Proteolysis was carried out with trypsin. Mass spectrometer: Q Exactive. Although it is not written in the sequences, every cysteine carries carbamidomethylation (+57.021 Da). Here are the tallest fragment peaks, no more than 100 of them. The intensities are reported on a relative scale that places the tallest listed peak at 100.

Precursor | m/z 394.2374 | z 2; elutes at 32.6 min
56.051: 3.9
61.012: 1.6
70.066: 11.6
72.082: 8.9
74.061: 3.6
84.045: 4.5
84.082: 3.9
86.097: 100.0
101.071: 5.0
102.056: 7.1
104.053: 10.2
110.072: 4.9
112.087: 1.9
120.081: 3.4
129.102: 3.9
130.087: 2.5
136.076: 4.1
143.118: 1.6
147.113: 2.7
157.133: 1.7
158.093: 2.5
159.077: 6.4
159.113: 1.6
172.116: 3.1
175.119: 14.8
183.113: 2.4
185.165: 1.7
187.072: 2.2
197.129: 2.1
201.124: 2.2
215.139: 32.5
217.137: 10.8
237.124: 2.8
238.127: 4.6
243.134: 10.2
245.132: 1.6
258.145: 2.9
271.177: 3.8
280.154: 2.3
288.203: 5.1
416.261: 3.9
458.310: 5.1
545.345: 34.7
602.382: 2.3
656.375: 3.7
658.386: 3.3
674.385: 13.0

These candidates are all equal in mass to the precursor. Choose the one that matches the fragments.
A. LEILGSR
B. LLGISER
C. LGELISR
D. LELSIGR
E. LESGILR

Option E: LESGILR. Matched ions (b and y): 4 for A, 2 for B, 2 for C, 4 for D and 6 for E.

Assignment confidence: secure
Peak annotations: immonium E-H2O (84.045), immonium L/I (86.097), immonium E (102.056), immonium R-NH3 (112.087), y1-NH3 (158.093), y1 (175.119), a2 (215.139), b2 (243.134), internal-SGI (258.145), y2-NH3 (271.177), y2 (288.203), y4 (458.310), y5 (545.345), y6-H2O (656.375), y6 (674.385)